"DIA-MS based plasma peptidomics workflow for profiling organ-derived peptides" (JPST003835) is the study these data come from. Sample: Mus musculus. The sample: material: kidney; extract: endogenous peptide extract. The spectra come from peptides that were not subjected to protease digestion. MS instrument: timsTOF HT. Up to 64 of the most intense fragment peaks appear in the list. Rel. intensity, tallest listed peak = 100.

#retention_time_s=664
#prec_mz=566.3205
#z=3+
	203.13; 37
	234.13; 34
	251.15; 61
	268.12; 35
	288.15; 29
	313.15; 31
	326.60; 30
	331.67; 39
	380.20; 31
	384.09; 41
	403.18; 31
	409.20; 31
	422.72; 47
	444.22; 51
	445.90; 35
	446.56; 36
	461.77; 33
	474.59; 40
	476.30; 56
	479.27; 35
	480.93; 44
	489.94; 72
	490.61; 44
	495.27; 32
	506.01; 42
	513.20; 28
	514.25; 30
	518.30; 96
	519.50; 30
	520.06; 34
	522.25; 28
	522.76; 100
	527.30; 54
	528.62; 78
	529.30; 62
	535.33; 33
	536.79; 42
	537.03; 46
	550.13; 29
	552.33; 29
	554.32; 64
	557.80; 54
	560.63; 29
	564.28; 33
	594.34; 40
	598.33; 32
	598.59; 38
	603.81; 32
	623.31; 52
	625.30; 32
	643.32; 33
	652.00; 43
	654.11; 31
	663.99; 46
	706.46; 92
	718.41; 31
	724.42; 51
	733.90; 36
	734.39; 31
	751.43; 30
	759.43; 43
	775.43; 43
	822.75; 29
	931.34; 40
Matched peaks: y6 = 706.46, y8^2 +SE = 461.77, y10^2 +NA = 554.32, y14^3 = 528.62, b2 +IH = 251.15, b7 = 775.43, b13^2 = 733.90, b8-H2O^2 = 422.72
What it could be:
1. IHKNPNASEPKHLLV (prob. 90%)
Molecular formula: C76H125N23O21 | Theoretical neutral mass: 1695.9420 Da | Matched intensity: 17%